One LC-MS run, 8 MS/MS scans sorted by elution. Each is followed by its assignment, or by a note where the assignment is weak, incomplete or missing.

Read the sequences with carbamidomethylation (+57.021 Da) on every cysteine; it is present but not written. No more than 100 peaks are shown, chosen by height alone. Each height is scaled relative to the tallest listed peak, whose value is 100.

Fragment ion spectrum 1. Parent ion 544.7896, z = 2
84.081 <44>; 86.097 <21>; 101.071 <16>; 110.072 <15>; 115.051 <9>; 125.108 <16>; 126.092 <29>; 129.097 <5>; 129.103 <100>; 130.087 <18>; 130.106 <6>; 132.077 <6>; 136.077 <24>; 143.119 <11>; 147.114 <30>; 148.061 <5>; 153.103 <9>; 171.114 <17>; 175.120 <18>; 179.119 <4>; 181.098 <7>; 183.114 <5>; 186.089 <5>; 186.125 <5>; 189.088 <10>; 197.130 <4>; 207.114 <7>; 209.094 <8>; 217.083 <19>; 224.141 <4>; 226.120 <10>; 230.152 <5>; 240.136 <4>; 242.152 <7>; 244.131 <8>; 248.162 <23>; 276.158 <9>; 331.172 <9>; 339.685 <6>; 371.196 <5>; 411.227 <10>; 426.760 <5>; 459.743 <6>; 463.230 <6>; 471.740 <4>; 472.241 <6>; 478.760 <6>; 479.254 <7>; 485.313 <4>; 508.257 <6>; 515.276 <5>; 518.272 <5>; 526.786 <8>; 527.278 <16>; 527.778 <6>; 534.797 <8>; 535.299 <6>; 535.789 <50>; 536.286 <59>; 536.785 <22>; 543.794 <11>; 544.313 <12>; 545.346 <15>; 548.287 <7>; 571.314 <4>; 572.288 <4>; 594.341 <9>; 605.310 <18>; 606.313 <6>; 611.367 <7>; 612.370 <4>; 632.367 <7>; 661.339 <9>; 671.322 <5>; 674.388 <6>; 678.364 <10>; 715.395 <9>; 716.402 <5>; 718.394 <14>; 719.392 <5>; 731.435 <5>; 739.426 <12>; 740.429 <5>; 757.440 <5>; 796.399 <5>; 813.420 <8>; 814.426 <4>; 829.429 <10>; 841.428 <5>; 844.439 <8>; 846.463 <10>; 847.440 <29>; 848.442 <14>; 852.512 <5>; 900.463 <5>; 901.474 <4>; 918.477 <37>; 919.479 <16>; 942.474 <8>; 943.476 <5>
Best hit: (+42.01)-KAEIGHYTK
Reliability: 0.90
Calculated mass: 1087.5662 Da
Precursor error: -1.4 ppm
Backbone bonds with an ion: 8 of 8
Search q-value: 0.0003
Measured neutral mass: 1087.565 Da
Fragment annotation:
m/z 84.081: imm(K-NH3)
m/z 86.097: imm(L/I)
m/z 110.072: imm(H)
m/z 129.103: y1-H2O
m/z 130.087: y1-NH3
m/z 130.106: y1-H2O 13C
m/z 136.077: imm(Y)
m/z 143.119: a1
m/z 147.114: y1
m/z 171.114: b1
m/z 224.141: b2-H2O
m/z 230.152: y2-H2O
m/z 242.152: b2
m/z 248.162: y2
m/z 331.172: b6-NH3++
m/z 339.685: b6++
m/z 371.196: b3
m/z 411.227: y3
m/z 459.743: y8++
m/z 463.230: b8-NH3++
m/z 471.740: b8++
m/z 535.789: precursor-H2O++
m/z 536.286: precursor-NH3++
m/z 536.785: precursor-NH3++ 13C
m/z 548.287: y4
m/z 605.310: y5
m/z 606.313: y5 13C
m/z 661.339: b6-NH3
m/z 678.364: b6
m/z 718.394: y6
m/z 719.392: y6 13C
m/z 829.429: y7-H2O
m/z 841.428: b7
m/z 847.440: y7
m/z 848.442: y7 13C
m/z 900.463: y8-H2O
m/z 901.474: y8-H2O 13C
m/z 918.477: y8
m/z 919.479: y8 13C
m/z 942.474: b8
m/z 943.476: b8 13C

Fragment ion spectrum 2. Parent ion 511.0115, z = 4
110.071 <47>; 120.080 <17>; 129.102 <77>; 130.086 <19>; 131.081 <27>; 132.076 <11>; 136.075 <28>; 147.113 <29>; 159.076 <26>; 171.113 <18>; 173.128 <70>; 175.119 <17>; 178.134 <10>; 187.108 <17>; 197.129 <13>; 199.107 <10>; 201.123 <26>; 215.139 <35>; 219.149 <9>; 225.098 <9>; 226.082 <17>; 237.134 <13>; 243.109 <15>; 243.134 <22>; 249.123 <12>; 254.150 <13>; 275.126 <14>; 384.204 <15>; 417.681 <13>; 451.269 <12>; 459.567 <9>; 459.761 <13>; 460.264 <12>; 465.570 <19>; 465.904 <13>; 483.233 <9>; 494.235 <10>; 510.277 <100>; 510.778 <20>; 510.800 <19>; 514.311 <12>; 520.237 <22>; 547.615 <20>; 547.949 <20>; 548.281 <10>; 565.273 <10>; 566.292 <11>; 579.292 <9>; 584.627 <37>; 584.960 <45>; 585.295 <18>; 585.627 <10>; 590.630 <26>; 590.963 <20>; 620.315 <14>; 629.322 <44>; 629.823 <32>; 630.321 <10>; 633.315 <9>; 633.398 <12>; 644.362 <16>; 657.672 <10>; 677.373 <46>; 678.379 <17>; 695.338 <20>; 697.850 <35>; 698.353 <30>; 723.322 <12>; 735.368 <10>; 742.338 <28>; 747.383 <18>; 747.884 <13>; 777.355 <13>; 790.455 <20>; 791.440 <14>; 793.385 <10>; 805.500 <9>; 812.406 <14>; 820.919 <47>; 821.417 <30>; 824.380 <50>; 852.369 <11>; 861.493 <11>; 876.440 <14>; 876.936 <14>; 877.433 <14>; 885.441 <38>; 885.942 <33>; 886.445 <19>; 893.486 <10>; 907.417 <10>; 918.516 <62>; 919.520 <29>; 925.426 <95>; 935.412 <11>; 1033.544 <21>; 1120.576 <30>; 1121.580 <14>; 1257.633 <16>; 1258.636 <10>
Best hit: ASLEFVHHSN(+0.98)GALYRPNK
Reliability: 0.65
Not ruled out: ASIEFVHHSN(+0.98)GALYRPNK - 0.35
Mass alone cannot separate the I and L versions.
Measured neutral mass: 2040.017 Da
Fragment annotation (best match):
m/z 110.071: imm(H)
m/z 120.080: imm(F)
m/z 129.102: y1-H2O
m/z 130.086: y1-NH3
m/z 131.081: y2++
m/z 136.075: imm(Y)
m/z 147.113: y1
m/z 159.076: b2
m/z 173.128: internal-SL-CO
m/z 201.123: internal-SL
m/z 215.139: internal-LE-CO
m/z 225.098: internal-HS
m/z 237.134: internal-VH
m/z 243.134: internal-LE
m/z 254.150: b3-H2O
m/z 275.126: internal-HH
m/z 384.204: internal-FVH
m/z 459.761: y8++
m/z 460.264: y8++ 13C
m/z 465.570: y12+++
m/z 465.904: y12+++ 13C
m/z 514.311: y4
m/z 547.615: y14+++
m/z 547.949: y14+++ 13C
m/z 548.281: y14+++ 13C2
m/z 590.630: y15+++
m/z 590.963: y15+++ 13C
m/z 620.315: y11-H2O++
m/z 629.322: y11++
m/z 629.823: y11++ 13C
m/z 630.321: y11++ 13C2
m/z 677.373: y5
m/z 678.379: y5 13C
m/z 697.850: y12++
m/z 698.353: y12++ 13C
m/z 747.383: y13++
m/z 747.884: y13++ 13C
m/z 790.455: y6
m/z 812.406: y14-NH3++
m/z 820.919: y14++
m/z 821.417: y14++ 13C
m/z 861.493: y7
m/z 876.440: y15-H2O++
m/z 876.936: y15-H2O++ 13C
m/z 877.433: y15-H2O++ 13C2
m/z 885.441: y15++
m/z 885.942: y15++ 13C
m/z 886.445: y15++ 13C2
m/z 918.516: y8
m/z 919.520: y8 13C
m/z 1033.544: y9
m/z 1120.576: y10
m/z 1121.580: y10 13C
m/z 1257.633: y11
m/z 1258.636: y11 13C

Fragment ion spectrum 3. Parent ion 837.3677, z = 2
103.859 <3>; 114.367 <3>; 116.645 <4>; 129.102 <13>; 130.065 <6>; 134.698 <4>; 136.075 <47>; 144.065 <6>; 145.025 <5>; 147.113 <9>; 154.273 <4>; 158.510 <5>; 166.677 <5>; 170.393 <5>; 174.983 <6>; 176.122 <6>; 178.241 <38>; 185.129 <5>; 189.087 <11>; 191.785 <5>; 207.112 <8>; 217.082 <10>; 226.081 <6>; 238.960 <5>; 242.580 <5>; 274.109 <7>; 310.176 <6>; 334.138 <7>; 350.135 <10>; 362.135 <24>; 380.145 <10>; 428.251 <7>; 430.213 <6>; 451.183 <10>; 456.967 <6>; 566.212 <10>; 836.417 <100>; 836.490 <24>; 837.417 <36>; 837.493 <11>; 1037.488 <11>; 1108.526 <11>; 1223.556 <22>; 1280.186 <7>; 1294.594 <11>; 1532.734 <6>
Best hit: DTYADASQW(+31.99)EEKAK
Reliability: 0.35
Measured neutral mass: 1672.721 Da
Fragment annotation:
m/z 129.102: y1-H2O
m/z 136.075: imm(Y)
m/z 147.113: y1
m/z 189.087: a2
m/z 217.082: b2
m/z 350.135: internal-YAD
m/z 362.135: b3-H2O
m/z 380.145: b3
m/z 451.183: b4
m/z 566.212: b5
m/z 1037.488: y8
m/z 1108.526: y9
m/z 1223.556: y10
m/z 1294.594: y11

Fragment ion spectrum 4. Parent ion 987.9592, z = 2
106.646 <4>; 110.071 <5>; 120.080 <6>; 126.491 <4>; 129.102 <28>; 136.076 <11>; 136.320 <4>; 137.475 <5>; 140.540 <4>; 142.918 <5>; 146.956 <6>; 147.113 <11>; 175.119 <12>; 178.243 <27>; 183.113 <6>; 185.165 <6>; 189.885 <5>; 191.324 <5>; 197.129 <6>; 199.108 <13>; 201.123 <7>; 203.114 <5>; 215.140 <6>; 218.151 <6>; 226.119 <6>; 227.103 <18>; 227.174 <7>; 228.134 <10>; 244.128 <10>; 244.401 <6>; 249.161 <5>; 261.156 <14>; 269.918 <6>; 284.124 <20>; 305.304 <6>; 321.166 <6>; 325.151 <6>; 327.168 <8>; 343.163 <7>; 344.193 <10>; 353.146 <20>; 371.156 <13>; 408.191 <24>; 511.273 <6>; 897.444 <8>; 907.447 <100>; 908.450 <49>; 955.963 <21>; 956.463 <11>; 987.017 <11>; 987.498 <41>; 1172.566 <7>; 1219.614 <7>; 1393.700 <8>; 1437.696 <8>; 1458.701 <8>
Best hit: (+26.02)-EAGSFDTDKTYNLVM(+15.99)NK
Reliability: 0.40
Measured neutral mass: 1973.904 Da
Fragment annotation:
m/z 120.080: imm(F)
m/z 129.102: y1-H2O
m/z 136.076: imm(Y)
m/z 147.113: y1
m/z 199.108: a2
m/z 227.103: b2
m/z 244.128: y2-NH3
m/z 261.156: y2
m/z 284.124: b3
m/z 343.163: a4
m/z 344.193: y3-CH4SO
m/z 353.146: b4-H2O
m/z 371.156: b4
m/z 408.191: y3
m/z 897.444: y7
m/z 955.963: precursor-CH4SO++
m/z 956.463: precursor-CH4SO++ 13C
m/z 1393.700: y12-CH4SO

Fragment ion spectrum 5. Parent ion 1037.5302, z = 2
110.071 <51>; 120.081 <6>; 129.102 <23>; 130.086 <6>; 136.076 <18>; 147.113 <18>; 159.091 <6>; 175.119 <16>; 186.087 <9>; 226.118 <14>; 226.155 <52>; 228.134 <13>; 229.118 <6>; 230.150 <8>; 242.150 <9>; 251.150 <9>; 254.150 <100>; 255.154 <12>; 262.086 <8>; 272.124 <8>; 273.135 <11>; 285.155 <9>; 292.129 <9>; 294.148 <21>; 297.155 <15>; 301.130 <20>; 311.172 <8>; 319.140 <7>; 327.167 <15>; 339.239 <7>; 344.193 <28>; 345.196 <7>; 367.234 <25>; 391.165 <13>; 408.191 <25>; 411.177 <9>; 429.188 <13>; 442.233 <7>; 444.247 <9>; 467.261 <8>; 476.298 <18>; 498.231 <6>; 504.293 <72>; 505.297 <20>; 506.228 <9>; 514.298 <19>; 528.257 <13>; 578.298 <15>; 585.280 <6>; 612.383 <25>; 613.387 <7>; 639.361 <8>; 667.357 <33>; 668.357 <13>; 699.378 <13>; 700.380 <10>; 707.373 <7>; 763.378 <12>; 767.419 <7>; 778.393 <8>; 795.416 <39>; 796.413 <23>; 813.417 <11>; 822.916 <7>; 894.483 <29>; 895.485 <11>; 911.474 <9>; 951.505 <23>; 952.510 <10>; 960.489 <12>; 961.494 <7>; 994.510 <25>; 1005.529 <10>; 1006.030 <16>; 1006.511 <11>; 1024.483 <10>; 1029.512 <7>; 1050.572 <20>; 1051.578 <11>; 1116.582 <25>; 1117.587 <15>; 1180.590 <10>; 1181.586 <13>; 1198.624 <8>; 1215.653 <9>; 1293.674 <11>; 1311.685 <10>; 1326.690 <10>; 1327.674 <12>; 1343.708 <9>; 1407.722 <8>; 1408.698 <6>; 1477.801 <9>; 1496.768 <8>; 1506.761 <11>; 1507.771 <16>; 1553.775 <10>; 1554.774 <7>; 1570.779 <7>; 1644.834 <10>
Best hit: (+26.02)-NLLHYQVGVFNGQGINM(+15.99)K
Reliability: 0.85
Calculated mass: 2073.0466 Da
Precursor error: -0.4 ppm
Backbone bonds with an ion: 14 of 17
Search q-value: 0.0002
Measured neutral mass: 2073.046 Da
Fragment annotation:
m/z 110.071: imm(H)
m/z 120.081: imm(F)
m/z 129.102: y1-H2O
m/z 130.086: y1-NH3
m/z 136.076: imm(Y)
m/z 147.113: y1
m/z 186.087: internal-GQ
m/z 226.155: a2
m/z 228.134: internal-QV
m/z 230.150: y2-CH4SO
m/z 251.150: internal-LH
m/z 254.150: b2
m/z 255.154: b2 13C
m/z 262.086: internal-NM(+15.99)
m/z 273.135: internal-HY-CO
m/z 285.155: internal-QVG
m/z 292.129: internal-YQ
m/z 294.148: y2
m/z 301.130: internal-HY
m/z 319.140: internal-FNG
m/z 339.239: a3
m/z 344.193: y3-CH4SO
m/z 345.196: y3-CH4SO 13C
m/z 367.234: b3
m/z 391.165: y3-NH3
m/z 408.191: y3
m/z 429.188: internal-HYQ
m/z 476.298: a4
m/z 504.293: b4
m/z 505.297: b4 13C
m/z 514.298: y5-CH4SO
m/z 528.257: internal-HYQV
m/z 578.298: y5
m/z 639.361: a5
m/z 667.357: b5
m/z 668.357: b5 13C
m/z 699.378: y7-CH4SO
m/z 700.380: y7-CH4SO 13C
m/z 763.378: y7
m/z 767.419: a6
m/z 778.393: b6-NH3
m/z 795.416: b6
m/z 796.413: b6 13C
m/z 813.417: y8-CH4SO
m/z 894.483: b7
m/z 895.485: b7 13C
m/z 951.505: b8
m/z 952.510: b8 13C
m/z 960.489: y9-CH4SO
m/z 961.494: y9-CH4SO 13C
m/z 1005.529: precursor-CH4SO++
m/z 1006.030: precursor-CH4SO++ 13C
m/z 1024.483: y9
m/z 1050.572: b9
m/z 1051.578: b9 13C
m/z 1116.582: y11-CH4SO
m/z 1117.587: y11-CH4SO 13C
m/z 1180.590: y11
m/z 1181.586: y11 13C
m/z 1215.653: y12-CH4SO
m/z 1293.674: b11-H2O
m/z 1311.685: b11
m/z 1343.708: y13-CH4SO
m/z 1496.768: b13
m/z 1506.761: y14-CH4SO
m/z 1507.771: y14-CH4SO 13C
m/z 1553.775: b14
m/z 1554.774: b14 13C
m/z 1570.779: y14

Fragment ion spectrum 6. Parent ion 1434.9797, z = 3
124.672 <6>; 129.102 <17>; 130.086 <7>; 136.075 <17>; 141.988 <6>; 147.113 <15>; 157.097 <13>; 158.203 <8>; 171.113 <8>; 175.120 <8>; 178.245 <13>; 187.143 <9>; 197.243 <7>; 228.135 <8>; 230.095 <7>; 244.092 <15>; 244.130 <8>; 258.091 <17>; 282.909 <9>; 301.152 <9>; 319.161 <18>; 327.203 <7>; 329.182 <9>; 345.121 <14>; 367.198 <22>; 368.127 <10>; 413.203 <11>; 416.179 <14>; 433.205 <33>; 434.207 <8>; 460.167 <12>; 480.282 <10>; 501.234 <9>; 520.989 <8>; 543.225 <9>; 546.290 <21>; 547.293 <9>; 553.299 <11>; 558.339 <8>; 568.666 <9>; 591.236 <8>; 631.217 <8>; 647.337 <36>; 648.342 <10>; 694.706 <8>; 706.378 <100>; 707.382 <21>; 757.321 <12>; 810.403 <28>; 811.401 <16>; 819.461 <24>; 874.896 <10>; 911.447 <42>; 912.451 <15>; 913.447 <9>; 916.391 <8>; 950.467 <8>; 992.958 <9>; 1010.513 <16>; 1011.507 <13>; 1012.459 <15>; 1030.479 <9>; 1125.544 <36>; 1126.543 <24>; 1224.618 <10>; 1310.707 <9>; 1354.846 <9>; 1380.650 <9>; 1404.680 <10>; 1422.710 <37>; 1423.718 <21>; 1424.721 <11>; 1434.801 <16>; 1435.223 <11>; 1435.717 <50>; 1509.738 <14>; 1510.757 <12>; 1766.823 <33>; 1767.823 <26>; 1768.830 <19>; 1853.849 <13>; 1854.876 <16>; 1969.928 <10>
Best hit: TDQDQTLNIYM(+15.99)GYYGIENNQASPCSPTVDVTYTINGDK isolated at M+1
Reliability: 0.80
Measured neutral mass: 4301.917 Da (M+1 peak)
Fragment annotation:
m/z 129.102: y1-H2O
m/z 130.086: y1-NH3
m/z 136.075: imm(Y)
m/z 147.113: y1
m/z 171.113: internal-GI
m/z 228.135: internal-LN
m/z 230.095: internal-PC-CO
m/z 244.092: internal-DQ
m/z 244.130: y2-H2O
m/z 258.091: internal-PC
m/z 301.152: y3-H2O
m/z 319.161: y3
m/z 329.182: internal-TLN
m/z 345.121: internal-SPC
m/z 368.127: internal-YM(+15.99)G
m/z 413.203: internal-PTVD
m/z 416.179: y4-NH3
m/z 433.205: y4
m/z 434.207: y4 13C
m/z 460.167: b4
m/z 543.225: internal-PCSPT
m/z 546.290: y5
m/z 547.293: y5 13C
m/z 647.337: y6
m/z 648.342: y6 13C
m/z 810.403: y7
m/z 811.401: y7 13C
m/z 911.447: y8
m/z 912.451: y8 13C
m/z 913.447: y8 13C2
m/z 916.391: b8
m/z 1010.513: y9
m/z 1012.459: b9-NH3
m/z 1125.544: y10
m/z 1126.543: y10 13C
m/z 1224.618: y11
m/z 1422.710: y13
m/z 1423.718: y13 13C
m/z 1424.721: y13 13C2
m/z 1509.738: y14
m/z 1766.823: y16
m/z 1767.823: y16 13C
m/z 1768.830: y16 13C2
m/z 1853.849: y17

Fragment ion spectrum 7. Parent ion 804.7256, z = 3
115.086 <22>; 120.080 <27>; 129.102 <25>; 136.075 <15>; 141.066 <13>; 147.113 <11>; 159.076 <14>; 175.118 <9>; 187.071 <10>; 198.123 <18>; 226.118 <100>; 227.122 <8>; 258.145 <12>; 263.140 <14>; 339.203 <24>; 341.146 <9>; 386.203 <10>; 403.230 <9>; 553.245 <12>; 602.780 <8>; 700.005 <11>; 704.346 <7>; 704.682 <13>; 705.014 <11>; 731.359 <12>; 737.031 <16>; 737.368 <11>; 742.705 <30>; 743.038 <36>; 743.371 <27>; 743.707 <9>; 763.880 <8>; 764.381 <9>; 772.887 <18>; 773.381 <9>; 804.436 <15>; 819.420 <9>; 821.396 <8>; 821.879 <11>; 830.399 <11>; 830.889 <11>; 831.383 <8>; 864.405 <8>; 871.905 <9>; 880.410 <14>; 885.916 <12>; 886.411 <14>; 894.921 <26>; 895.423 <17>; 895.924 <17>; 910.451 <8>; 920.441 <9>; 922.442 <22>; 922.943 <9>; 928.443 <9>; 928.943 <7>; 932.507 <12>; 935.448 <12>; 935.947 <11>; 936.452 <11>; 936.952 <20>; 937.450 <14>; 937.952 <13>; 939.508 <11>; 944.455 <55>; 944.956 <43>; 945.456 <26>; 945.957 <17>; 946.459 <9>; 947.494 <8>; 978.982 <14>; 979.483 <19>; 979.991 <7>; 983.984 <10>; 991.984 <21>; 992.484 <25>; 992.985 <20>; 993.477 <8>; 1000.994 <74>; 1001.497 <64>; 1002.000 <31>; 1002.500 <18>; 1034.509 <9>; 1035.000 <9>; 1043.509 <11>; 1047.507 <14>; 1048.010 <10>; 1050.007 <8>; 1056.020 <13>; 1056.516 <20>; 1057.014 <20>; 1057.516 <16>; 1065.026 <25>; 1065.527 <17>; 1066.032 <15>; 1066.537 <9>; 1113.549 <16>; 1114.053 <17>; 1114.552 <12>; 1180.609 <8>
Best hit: ADPQLVEDNLVFTLESTVQQK with a calcium ion in place of two protons (+37.947 Da); the site is not settled
Reliability: 0.90
Measured neutral mass: 2411.155 Da
Fragment annotation:
m/z 120.080: imm(F)
m/z 129.102: y1-H2O
m/z 147.113: y1
m/z 159.076: a2
m/z 187.071: b2
m/z 258.145: y2-NH3
m/z 339.203: internal-PQL
m/z 341.146: internal-DPQ
m/z 386.203: y3-NH3
m/z 403.230: y3
m/z 742.705: y19+++
m/z 743.038: y19+++ 13C
m/z 743.371: y19+++ 13C2
m/z 743.707: y19+++ 13C3
m/z 819.420: y7
m/z 821.396: y14-H2O++
m/z 821.879: y14-NH3++
m/z 830.399: y14++
m/z 885.916: y15-H2O++
m/z 886.411: y15-NH3++
m/z 894.921: y15++
m/z 895.423: y15++ 13C
m/z 895.924: y15++ 13C2
m/z 932.507: y8
m/z 935.448: y16-H2O++
m/z 935.947: y16-H2O++ 13C
m/z 936.452: y16-H2O++ 13C2
m/z 936.952: y16-H2O++ 13C3
m/z 944.455: y16++
m/z 944.956: y16++ 13C
m/z 945.456: y16++ 13C2
m/z 945.957: y16++ 13C3
m/z 991.984: y17-H2O++
m/z 992.484: y17-H2O++ 13C
m/z 992.985: y17-H2O++ 13C2
m/z 993.477: y17-H2O++ 13C3
m/z 1000.994: y17++
m/z 1001.497: y17++ 13C
m/z 1002.000: y17++ 13C2
m/z 1002.500: y17++ 13C3
m/z 1056.020: y18-H2O++
m/z 1056.516: y18-NH3++
m/z 1057.014: y18-NH3++ 13C
m/z 1057.516: y18-NH3++ 13C2
m/z 1065.026: y18++
m/z 1065.527: y18++ 13C
m/z 1066.032: y18++ 13C2
m/z 1066.537: y18++ 13C3
m/z 1113.549: y19++
m/z 1114.053: y19++ 13C
m/z 1114.552: y19++ 13C2

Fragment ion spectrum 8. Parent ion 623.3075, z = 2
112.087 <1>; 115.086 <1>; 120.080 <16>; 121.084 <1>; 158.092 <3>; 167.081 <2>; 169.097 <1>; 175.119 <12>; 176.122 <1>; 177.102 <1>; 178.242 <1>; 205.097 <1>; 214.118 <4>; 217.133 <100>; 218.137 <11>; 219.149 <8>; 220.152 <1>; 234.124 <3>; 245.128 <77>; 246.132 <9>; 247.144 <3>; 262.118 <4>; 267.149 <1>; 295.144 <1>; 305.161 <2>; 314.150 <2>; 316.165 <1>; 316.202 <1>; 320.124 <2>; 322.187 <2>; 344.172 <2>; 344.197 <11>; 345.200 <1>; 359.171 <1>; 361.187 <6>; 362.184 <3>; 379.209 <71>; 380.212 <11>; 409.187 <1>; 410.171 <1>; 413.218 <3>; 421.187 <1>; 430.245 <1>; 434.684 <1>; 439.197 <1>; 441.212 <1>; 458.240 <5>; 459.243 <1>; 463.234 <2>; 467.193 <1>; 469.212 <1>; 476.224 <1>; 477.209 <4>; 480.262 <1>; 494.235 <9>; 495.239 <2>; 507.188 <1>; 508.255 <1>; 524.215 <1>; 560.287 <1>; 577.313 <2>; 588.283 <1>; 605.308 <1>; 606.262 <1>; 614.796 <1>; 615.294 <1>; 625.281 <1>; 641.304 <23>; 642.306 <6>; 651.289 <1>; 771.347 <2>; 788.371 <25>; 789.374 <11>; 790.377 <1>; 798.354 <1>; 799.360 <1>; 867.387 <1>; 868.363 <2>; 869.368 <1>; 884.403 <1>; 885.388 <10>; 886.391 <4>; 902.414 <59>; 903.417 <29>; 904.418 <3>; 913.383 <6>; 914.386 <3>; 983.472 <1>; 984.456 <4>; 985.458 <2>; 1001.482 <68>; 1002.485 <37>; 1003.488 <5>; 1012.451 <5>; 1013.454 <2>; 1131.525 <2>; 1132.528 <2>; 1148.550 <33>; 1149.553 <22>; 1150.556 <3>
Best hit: PFVNFFDGFR
Reliability: 0.99
Calculated mass: 1244.5978 Da
Precursor error: +2.1 ppm
Backbone bonds with an ion: 9 of 9
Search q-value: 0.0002
Measured neutral mass: 1244.600 Da
Fragment annotation:
m/z 112.087: imm(R-NH3)
m/z 120.080: imm(F)
m/z 121.084: imm(F) 13C
m/z 158.092: y1-NH3
m/z 175.119: y1
m/z 176.122: y1 13C
m/z 177.102: internal-GF-CO
m/z 205.097: internal-GF
m/z 214.118: internal-VN
m/z 217.133: a2
m/z 218.137: a2 13C
m/z 219.149: internal-FV-CO
m/z 220.152: internal-FV-CO 13C
m/z 234.124: internal-NF-CO
m/z 245.128: b2
m/z 246.132: b2 13C
m/z 247.144: internal-FV
m/z 262.118: internal-NF
m/z 267.149: internal-FF-CO
m/z 295.144: internal-FF
m/z 305.161: y2-NH3
m/z 316.202: a3
m/z 320.124: internal-FDG
m/z 322.187: y2
m/z 344.197: b3
m/z 345.200: b3 13C
m/z 361.187: internal-FVN
m/z 362.184: y3-NH3
m/z 379.209: y3
m/z 380.212: y3 13C
m/z 409.187: internal-NFF
m/z 410.171: internal-FFD
m/z 430.245: a4
m/z 441.212: b4-NH3
m/z 458.240: b4
m/z 459.243: b4 13C
m/z 467.193: internal-FFDG
m/z 476.224: y4-H2O
m/z 477.209: y4-NH3
m/z 494.235: y4
m/z 495.239: y4 13C
m/z 508.255: internal-FVNF
m/z 524.215: internal-NFFD
m/z 577.313: a5
m/z 588.283: b5-NH3
m/z 605.308: b5
m/z 614.796: precursor-NH3++
m/z 615.294: precursor-NH3++ 13C
m/z 641.304: y5
m/z 642.306: y5 13C
m/z 771.347: y6-NH3
m/z 788.371: y6
m/z 789.374: y6 13C
m/z 790.377: y6 13C2
m/z 884.403: y7-H2O
m/z 885.388: y7-NH3
m/z 886.391: y7-NH3 13C
m/z 902.414: y7
m/z 903.417: y7 13C
m/z 904.418: y7 13C2
m/z 983.472: y8-H2O
m/z 984.456: y8-NH3
m/z 985.458: y8-NH3 13C
m/z 1001.482: y8
m/z 1002.485: y8 13C
m/z 1003.488: y8 13C2
m/z 1131.525: y9-NH3
m/z 1132.528: y9-NH3 13C
m/z 1148.550: y9
m/z 1149.553: y9 13C
m/z 1150.556: y9 13C2

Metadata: The sample under study is from Prevotella intermedia ATCC 25611 = DSM 20706. Conditions of this sample: strain: ATCC 25611; medium: brain-heart infusion and tryptic soy broth with hemin, vitamin K and cysteine; time: 24 h growth. Protease for the digest: trypsin. The instrument used was Orbitrap Fusion Lumos.